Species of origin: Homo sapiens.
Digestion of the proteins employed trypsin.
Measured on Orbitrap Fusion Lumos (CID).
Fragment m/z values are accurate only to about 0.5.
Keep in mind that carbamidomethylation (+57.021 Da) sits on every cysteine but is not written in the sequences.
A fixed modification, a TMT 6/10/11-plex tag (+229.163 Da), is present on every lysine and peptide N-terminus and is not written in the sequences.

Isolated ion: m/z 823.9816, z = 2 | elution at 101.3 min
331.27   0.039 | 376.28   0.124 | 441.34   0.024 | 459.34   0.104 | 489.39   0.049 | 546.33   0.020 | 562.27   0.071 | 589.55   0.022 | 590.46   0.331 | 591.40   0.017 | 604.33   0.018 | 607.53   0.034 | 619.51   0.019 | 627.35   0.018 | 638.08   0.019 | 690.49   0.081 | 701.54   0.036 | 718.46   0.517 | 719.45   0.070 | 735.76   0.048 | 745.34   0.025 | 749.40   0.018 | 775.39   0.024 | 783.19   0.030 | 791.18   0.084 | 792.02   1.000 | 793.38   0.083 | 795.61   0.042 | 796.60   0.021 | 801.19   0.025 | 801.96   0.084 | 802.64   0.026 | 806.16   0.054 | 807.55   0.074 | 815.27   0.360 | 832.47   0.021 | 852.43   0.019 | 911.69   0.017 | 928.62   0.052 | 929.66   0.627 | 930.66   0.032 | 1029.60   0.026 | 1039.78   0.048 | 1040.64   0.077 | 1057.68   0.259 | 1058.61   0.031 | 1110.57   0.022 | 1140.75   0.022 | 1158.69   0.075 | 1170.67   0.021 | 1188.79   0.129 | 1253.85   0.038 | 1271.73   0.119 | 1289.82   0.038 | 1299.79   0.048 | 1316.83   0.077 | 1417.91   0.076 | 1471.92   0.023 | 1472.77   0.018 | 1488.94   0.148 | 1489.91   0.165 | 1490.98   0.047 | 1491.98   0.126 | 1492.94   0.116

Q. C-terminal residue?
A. Lysine (K)

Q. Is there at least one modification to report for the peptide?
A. No modification to report.

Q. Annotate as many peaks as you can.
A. b1 331.27, y1 376.28, b2-H2O 441.34, b2 459.34, y2 489.39, y3 590.46, y3+i 591.40, a4 690.49, b4 718.46, p-H2O²⁺ 815.27, y5 832.47, b6 928.62, y6 929.66, y6+i 930.66, a7 1029.60, y7-H2O 1039.78, y7 1057.68, y7+i 1058.61, b8-H2O 1140.75, b8 1158.69, y8-H2O 1170.67, y8 1188.79, b9-H2O 1253.85, b9 1271.73, y9-NH3 1299.79, y9 1316.83

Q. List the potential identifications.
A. TQMQPLETLK
Estimated confidence: 99%

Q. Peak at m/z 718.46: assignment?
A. What appears at m/z 718.46 is b4, namely the first 4 residues (TQMQ), charge 1+.

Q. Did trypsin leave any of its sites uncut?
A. Zero missed sites.